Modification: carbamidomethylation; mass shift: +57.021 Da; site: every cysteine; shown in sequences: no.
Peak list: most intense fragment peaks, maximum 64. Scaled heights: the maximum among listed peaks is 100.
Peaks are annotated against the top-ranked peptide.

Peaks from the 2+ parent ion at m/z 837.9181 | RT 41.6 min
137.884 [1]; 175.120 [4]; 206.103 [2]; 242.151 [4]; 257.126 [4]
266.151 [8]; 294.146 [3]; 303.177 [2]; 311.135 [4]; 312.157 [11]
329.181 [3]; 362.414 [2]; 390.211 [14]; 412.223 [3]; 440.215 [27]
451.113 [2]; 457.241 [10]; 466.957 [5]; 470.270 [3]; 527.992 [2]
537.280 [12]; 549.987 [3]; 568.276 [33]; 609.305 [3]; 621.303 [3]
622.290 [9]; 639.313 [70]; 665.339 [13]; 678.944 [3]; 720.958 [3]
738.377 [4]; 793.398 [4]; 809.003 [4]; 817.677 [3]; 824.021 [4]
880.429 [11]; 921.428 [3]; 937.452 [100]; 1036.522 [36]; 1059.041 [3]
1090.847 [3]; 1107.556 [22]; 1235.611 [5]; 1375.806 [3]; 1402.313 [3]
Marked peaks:
175.120 → y1
242.151 → int(LQ)
257.126 → int(QQ)
294.146 → b3-H2O
303.177 → y2
312.157 → b3
329.181 → int(SLQ)
390.211 → y3
412.223 → a4
440.215 → b4
457.241 → int(SLQQ)
537.280 → y4
568.276 → b5
609.305 → y11-H2O²⁺
621.303 → b6-H2O
622.290 → b6-NH3
639.313 → b6
665.339 → y5
738.377 → b7
793.398 → y6
880.429 → y7
937.452 → y8
1036.522 → y9
1107.556 → y10
1235.611 → y11
Possible identities:
1) [Gln->pyro-Glu]-QSLQQAVGSQQFSQR (99%)
Calculated monoisotopic mass: 1673.8121 Da
Error: +5.7 ppm
Cleavages seen: 12 of 14
From protein: Mastermind-like protein 2 (MAML2, Q8IZL2)
Residues: 998-1012
Species: Homo sapiens
Observed mass: 1673.822 Da

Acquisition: The sample is from Homo sapiens. Ions fragmented via HCD.